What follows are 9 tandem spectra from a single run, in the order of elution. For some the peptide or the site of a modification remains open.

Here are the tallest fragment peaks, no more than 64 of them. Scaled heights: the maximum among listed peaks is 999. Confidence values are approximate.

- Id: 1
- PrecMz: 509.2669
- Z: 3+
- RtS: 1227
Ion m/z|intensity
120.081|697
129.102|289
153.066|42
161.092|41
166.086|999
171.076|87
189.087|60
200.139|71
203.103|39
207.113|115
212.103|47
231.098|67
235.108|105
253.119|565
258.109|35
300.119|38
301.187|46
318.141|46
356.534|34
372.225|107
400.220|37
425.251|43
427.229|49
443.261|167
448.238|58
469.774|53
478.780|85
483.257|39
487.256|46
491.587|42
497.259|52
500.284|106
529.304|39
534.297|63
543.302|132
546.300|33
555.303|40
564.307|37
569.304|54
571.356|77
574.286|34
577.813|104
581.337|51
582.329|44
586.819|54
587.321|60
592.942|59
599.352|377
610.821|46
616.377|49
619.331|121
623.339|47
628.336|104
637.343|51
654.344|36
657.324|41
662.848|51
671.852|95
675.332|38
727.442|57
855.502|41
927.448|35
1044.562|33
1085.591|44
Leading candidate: KATAAGVKQTESTSF
Conf.: 99%
Next best: -
Calculated mass: 1524.7784 Da | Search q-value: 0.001 | Observed mass: 1524.779 Da
Labelled peaks:
166.086  y1+
120.081  imm F
253.119  y2+
599.352  b7+
443.261  b5+
543.302  b11++
372.225  b4+
500.284  b6+
235.108  y2-H2O+
628.336  b13-H2O++
577.813  b12-H2O++
671.852  b14-H2O++
171.076  int. ST-H2O
478.780  b10++
571.356  a7+
200.139  b2+
231.098  int. TE
534.297  b11-H2O++
189.087  int. ST
587.321  b12++ isotope
727.442  b8+
586.819  b12++
469.774  b10-H2O++
581.337  b7-H2O+
637.343  b13++
301.187  b3+
1085.591  b11+
582.329  b7-NH3+
425.251  b5-H2O+
161.092  int. ST-CO
855.502  b9+
203.103  int. TE-CO
483.257  b6-NH3+
927.448  y8+

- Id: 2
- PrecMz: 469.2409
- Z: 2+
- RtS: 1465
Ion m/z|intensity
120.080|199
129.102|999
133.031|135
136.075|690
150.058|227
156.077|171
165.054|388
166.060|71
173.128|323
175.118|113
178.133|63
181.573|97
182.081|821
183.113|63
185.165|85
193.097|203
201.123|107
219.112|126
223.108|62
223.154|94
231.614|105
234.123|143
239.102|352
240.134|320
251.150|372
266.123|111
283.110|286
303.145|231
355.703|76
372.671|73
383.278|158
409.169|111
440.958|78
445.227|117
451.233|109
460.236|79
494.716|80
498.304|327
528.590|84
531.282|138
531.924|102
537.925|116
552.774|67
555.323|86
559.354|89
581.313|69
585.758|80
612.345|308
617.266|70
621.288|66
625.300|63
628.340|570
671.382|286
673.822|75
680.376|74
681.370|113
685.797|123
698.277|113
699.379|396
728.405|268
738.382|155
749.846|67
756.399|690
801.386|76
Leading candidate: RIIDGGSGY
Conf.: 99%
Next best: -
Calculated mass: 936.4665 Da | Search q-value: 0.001 | Observed mass: 936.467 Da
Labelled peaks:
182.081  y1+
136.075  imm Y
756.399  b8+
699.379  b7+
239.102  y2+
498.304  b4+
612.345  b6+
671.382  a7+
728.405  a8+
383.278  b3+
738.382  b8-H2O+
681.370  b7-H2O+
555.323  b5+
460.236  prec-H2O++

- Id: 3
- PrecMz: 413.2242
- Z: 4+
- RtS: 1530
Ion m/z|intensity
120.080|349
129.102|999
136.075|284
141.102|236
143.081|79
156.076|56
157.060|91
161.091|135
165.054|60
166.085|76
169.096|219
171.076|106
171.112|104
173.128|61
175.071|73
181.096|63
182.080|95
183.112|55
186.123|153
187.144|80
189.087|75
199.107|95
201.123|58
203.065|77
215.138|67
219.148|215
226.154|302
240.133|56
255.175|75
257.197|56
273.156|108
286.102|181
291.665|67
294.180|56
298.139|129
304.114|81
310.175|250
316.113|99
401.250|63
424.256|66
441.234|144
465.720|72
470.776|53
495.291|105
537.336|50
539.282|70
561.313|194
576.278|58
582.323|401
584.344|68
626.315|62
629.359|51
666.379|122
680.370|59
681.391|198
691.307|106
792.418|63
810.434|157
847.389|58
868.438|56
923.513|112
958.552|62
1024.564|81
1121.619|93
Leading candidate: TSDPKPTIEVSGKKY
Conf.: 99%
Next best: -
Calculated mass: 1648.8672 Da | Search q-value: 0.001 | Observed mass: 1648.868 Da
Labelled peaks:
582.323  y5+
136.075  imm Y
310.175  y2+
681.391  y6+
561.313  y10++
286.102  b3-H2O+
810.434  y7+
441.234  int. PTIE
161.091  a2+
666.379  int. PKPTIE
923.513  y8+
273.156  int. SGK
171.076  b2-H2O+
495.291  y4+
182.080  y1+
1121.619  y10+
304.114  b3+
1024.564  y9+
189.087  b2+
291.665  y5++
424.256  int. PKPT
401.250  int. SGKK
792.418  y7-H2O+
626.315  b6+
537.336  int. PKPTI

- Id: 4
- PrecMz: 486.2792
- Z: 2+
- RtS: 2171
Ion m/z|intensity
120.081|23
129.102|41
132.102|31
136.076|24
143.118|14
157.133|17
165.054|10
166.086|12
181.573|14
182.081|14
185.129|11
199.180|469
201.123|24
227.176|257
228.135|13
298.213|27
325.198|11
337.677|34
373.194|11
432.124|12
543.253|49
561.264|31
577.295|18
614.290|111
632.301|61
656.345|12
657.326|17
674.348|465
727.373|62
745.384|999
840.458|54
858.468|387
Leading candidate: ILAPRSSDL
Conf.: 99%
Next best: -
Calculated mass: 970.5447 Da | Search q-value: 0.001 | Observed mass: 970.544 Da
Labelled peaks:
745.384  y7+
199.180  a2+
674.348  y6+
858.468  y8+
227.176  b2+
727.373  y7-H2O+
840.458  b8+
543.253  int. PRSSD
337.677  y6++
132.102  y1+
298.213  b3+
577.295  y5+
157.133  int. LA-CO
657.326  y6-NH3+
325.198  int. APR
373.194  y7++
185.129  int. LA

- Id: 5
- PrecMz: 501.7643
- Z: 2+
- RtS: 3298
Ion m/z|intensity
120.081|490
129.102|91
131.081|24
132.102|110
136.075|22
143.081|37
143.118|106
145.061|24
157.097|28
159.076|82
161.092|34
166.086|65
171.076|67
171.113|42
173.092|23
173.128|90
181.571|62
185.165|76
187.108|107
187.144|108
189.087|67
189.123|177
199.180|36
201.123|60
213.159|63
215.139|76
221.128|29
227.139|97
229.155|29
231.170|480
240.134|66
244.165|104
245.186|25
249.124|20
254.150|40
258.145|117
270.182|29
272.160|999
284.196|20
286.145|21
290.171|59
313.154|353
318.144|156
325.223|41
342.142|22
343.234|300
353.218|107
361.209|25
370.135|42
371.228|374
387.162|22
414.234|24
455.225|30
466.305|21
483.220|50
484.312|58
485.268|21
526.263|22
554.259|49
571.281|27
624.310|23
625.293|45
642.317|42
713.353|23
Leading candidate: SGAGNIAAATGL
Conf.: 99%
Next best: -
Calculated mass: 1001.5142 Da | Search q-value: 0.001 | Observed mass: 1001.514 Da
Labelled peaks:
272.160  y3-H2O+
189.123  y2+
132.102  y1+
290.171  y3+
483.220  b6-NH3+
554.259  b7-NH3+
625.293  b8-NH3+
370.135  b5-NH3+
642.317  b8+
171.113  y2-H2O+
571.281  b7+
361.209  y4+
145.061  b2+
414.234  y5-H2O+
624.310  b8-H2O+
713.353  b9+
387.162  b5+
485.268  y6-H2O+

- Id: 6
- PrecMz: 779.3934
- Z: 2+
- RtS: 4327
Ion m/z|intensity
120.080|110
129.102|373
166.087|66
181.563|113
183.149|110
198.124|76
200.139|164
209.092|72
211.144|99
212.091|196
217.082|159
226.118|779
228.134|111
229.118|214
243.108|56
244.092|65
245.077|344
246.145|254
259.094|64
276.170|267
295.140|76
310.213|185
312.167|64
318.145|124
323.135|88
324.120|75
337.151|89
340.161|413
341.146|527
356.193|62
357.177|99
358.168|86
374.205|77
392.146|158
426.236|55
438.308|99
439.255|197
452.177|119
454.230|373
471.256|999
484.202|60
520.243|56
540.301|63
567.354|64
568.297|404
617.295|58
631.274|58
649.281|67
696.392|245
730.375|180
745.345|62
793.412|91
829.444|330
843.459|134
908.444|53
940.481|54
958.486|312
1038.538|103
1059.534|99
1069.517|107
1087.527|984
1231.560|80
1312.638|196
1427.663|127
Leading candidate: DEFKPLVEEPQNL
Conf.: 99%
Next best: -
Calculated mass: 1556.7722 Da | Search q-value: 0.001 | Observed mass: 1556.772 Da
Labelled peaks:
471.256  y4+
1087.527  b9+
226.118  int. PQ
340.161  int. PQN
568.297  int. PLVEE
454.230  y4-NH3+
245.077  b2+
829.444  b7+
958.486  b8+
276.170  int. FK
246.145  y2+
229.118  y2-NH3+
439.255  int. PLVE
1312.638  b11+
310.213  int. PLV
730.375  b6+
217.082  a2+
392.146  b3+
228.134  y2-H2O+
120.080  imm F
183.149  int. PL-CO
1069.517  b9-H2O+
1038.538  y9+
357.177  y3-NH3+
211.144  int. PL
438.308  int. KPLV
1059.534  a9+
374.205  y3+
198.124  int. PQ-CO
259.094  int. EE
356.193  y3-H2O+
484.202  int. EEPQ
617.295  b5+
520.243  b4+
243.108  int. QN
940.481  b8-H2O+

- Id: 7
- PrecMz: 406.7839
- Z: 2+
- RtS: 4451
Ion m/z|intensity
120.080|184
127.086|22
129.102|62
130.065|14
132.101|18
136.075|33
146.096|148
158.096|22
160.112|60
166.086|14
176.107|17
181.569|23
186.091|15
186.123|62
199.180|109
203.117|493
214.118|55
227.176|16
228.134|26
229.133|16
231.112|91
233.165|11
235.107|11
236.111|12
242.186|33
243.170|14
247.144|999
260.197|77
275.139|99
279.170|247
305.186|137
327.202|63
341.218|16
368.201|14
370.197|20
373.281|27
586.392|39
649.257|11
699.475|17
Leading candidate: IINVIKL
Conf.: 40%
Next best: LINVLKI (confidence 40%); ILNVLIK (confidence 5%)
Observed mass: 811.553 Da
Labelled peaks under the best match:
199.180  a2+
260.197  y2+
586.392  y5+
242.186  y2-H2O+
373.281  y3+
132.101  y1+
699.475  y6+
341.218  b3+
227.176  b2+
243.170  y2-NH3+

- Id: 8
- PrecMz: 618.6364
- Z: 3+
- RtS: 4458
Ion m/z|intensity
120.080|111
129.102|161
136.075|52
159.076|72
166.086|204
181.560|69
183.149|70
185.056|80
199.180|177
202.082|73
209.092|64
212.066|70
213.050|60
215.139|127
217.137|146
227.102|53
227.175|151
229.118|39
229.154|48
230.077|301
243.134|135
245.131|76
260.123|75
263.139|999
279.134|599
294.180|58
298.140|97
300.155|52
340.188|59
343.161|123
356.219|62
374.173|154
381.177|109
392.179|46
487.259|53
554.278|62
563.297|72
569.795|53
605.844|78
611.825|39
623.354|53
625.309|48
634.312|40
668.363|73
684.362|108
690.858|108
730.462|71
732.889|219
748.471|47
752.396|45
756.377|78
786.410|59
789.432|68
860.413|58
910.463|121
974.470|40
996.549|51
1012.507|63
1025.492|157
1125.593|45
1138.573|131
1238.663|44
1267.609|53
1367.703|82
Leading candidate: DNLMLELDGTENKSKF
Conf.: 99%
Next best: -
Calculated mass: 1852.8877 Da | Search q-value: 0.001 | Observed mass: 1852.887 Da
Labelled peaks:
230.077  b2+
166.086  y1+
1025.492  y9+
374.173  int. MLE
1138.573  y10+
343.161  b3+
910.463  y8+
120.080  imm F
690.858  y12++
756.377  y13++
202.082  a2+
212.066  b2-H2O+
356.219  int. LEL
213.050  b2-NH3+
294.180  y2+
623.354  y5+
569.795  y10++
1267.609  y11+
487.259  int. LMLE
625.309  y11-H2O++
752.396  y6+
634.312  y11++

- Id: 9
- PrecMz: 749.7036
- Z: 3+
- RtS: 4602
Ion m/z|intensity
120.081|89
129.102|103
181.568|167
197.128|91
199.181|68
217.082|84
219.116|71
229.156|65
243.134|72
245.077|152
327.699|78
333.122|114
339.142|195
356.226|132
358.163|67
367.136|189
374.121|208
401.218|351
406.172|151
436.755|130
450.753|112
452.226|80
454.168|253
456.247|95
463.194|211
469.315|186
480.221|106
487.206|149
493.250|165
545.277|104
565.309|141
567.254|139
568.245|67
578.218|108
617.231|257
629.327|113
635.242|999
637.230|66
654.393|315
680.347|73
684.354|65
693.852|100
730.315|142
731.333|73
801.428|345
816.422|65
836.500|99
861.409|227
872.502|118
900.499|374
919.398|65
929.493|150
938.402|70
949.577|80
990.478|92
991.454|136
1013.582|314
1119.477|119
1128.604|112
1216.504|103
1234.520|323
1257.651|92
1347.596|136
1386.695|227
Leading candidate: KQVLGQM(ox)VIDEELLGDGHSY
Conf.: 99%
Next best: -
Calculated mass: 2246.0889 Da | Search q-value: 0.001 | Observed mass: 2246.089 Da
Labelled peaks:
635.242  y6+
900.499  b8+
401.218  b7++
801.428  b7+
1234.520  y11+
654.393  b6+
1013.582  b9+
617.231  y6-H2O+
861.409  y8+
1386.695  b12+
463.194  y4+
374.121  int. DEE
367.136  int. GDGH
469.315  b4+
245.077  int. DE
406.172  y3+
487.206  int. IDEE
730.315  y7-H2O+
1347.596  y12+
356.226  b3+
872.502  a8+
333.122  int. GQM(ox)
629.327  b11++
1128.604  b10+
450.753  b8++
578.218  y5+
1216.504  y11-H2O+
693.852  b12++
836.500  b8-CH4SO+
1257.651  b11+
120.081  b2-H2O++
217.082  int. DE-CO
949.577  b9-CH4SO+
327.699  b6++
243.134  int. EL
358.163  int. IDE

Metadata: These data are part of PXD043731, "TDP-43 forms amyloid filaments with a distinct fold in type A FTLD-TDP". The analysed material came from Homo sapiens. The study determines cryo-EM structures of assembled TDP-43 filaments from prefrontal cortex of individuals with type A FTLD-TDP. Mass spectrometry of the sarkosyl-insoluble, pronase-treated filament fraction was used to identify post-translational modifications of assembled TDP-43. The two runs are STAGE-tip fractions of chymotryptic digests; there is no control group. Digestion enzyme: chymotrypsin. These are HCD spectra acquired on Orbitrap Eclipse.